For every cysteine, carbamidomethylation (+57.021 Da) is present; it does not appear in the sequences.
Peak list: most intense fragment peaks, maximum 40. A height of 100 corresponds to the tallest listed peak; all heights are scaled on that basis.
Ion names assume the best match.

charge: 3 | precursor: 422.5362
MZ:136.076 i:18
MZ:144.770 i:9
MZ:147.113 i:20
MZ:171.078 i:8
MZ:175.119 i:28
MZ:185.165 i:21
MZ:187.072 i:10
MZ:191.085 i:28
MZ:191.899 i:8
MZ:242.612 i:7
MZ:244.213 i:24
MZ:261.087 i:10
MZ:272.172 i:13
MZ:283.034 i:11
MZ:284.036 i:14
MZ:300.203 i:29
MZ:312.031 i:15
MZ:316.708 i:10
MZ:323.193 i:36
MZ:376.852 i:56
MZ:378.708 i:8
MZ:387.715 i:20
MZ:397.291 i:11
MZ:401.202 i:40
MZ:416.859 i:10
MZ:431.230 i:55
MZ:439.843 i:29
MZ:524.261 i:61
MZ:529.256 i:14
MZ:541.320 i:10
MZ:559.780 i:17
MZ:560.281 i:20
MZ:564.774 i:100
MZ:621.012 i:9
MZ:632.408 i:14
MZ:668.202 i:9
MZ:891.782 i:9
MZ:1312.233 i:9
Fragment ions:
  175.119 y1
  323.193 y5(2+)
  387.715 y6(2+)
  431.230 y7(2+)
  524.261 y9(2+)
  559.780 y10(2+)
  541.320 y4-NH3
  378.708 y6-H2O(2+)
  191.085 a2
  401.202 precursor-CH4SO(3+)
  416.859 precursor-NH3(3+)
  560.281 y10(2+) M+1
Putative peptide: M(ox)AGESESNLRR [99%]
PTMs: oxidation on M1; Calculated mass: 1264.5830 Da; Intensity explained: 41%; Bond coverage: 6 of 10

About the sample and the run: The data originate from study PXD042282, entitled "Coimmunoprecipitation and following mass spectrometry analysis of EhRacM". This sample is of Entamoeba histolytica HM-1:IMSS origin. The sample: strain: HM-1:IMSS; material: trophozoites; genotype: empty vector (pEhEx-HA mock); treatment: DSP crosslinking; medium: BIS medium; extract: anti-HA co-immunoprecipitation eluate. The protease here was trypsin. These spectra were measured on Orbitrap Fusion Lumos.